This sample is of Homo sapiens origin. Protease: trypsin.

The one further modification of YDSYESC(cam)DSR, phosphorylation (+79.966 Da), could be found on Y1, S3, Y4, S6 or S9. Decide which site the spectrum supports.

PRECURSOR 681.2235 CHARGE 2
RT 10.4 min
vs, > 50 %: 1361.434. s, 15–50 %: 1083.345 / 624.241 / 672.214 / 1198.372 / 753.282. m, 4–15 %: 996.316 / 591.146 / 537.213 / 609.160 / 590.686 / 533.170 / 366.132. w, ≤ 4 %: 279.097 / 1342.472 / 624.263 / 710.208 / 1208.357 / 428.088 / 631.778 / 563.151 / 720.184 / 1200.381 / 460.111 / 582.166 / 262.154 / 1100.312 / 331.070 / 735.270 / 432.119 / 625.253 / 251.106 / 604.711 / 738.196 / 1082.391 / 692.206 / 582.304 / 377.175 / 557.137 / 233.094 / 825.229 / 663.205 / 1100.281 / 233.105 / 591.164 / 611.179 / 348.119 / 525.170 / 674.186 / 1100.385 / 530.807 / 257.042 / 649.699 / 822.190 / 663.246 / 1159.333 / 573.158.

The site of modification is Y4; the peptide is YDSY(ph)ESC(cam)DSR. Ion evidence (b3 at 366.132 and y7 at 996.316) fits Y4, not S3. The ions b4 at 609.160, y5 at 624.241 and y6 at 753.282 fit Y4 and not S6. Modification at Y4 explains y7 at 996.316, y8 at 1083.345 and y9 at 1198.372; modification at Y1 does not.

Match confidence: very strong
Peaks accounted for: 1361.434 (precursor), 1083.345 (y8), 624.241 (y5), 672.214 (precursor-H2O++), 1198.372 (y9), 753.282 (y6), 996.316 (y7), 591.146 (b4-H2O), 537.213 (y4), 609.160 (b4), 590.686 (y9-H2O++), 533.170 (y8-H2O++), 366.132 (b3), 279.097 (b2), 710.208 (a5), 720.184 (b5-H2O), 460.111 (int. SY(ph)E), 262.154 (y2), 331.070 (int. SY(ph)), 735.270 (y6-H2O), 251.106 (a2), 738.196 (b5), 377.175 (y3), 825.229 (b6), 1100.281 (b8), 348.119 (b3-H2O)